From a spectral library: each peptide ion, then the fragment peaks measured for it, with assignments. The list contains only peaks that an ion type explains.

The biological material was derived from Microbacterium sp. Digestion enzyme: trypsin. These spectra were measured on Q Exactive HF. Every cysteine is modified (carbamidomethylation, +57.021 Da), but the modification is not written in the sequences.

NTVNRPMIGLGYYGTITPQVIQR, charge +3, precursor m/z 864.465
188.103 65 a2
216.097 57 b2
325.187 45 int. PQV
370.724 49 y6^2
416.260 43 y3
515.330 52 y4
585.309 71 b5
740.442 999 y6
813.410 42 b7
841.489 885 y7
926.481 224 b8
954.573 363 y8
983.507 193 b9
1055.622 183 y9
1068.603 117 a10
1094.635 54 y10-18
1096.593 184 b10
1112.643 557 y10
1153.620 410 b11
1316.686 299 b12
1479.728 48 b13
Conf.: 99%